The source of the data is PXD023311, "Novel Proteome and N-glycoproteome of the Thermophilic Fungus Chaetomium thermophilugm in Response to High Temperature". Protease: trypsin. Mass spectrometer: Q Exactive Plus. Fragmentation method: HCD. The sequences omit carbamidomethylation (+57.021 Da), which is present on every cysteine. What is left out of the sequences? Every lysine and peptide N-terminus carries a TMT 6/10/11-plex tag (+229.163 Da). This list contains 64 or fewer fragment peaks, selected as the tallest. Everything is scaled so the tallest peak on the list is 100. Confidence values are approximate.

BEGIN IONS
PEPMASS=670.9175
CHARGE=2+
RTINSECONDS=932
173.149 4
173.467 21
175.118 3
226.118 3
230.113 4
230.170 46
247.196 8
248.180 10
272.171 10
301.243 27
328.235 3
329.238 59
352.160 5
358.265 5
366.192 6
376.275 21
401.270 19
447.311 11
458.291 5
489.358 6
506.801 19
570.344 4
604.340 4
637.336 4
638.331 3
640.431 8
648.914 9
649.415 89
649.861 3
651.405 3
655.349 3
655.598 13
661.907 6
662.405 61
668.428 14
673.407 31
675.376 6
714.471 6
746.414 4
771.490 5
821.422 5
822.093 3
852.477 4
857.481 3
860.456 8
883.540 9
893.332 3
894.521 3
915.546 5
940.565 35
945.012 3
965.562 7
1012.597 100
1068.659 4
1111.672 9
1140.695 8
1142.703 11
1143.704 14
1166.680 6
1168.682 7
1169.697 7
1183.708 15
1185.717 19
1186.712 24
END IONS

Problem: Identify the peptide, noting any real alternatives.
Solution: {"VPGSGPQIK": "99%"}

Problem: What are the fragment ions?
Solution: 230.17 intact tag | 301.24 a1 | 329.24 b1 | 358.27 y1-H2O | 376.28 y1 | 489.36 y2 | 506.80 y8++ | 570.34 b4 | 661.91 prec-H2O++ | 662.41 prec-NH3++ | 714.47 y4 | 771.49 y5 | 852.48 b7 | 915.55 y7 | 965.56 b8 | 1012.60 y8

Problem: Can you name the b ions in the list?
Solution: b1, b4, b7 and b8.

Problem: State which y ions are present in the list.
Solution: y1, y2, y4, y5, y7 and y8.

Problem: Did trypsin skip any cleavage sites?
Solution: Zero.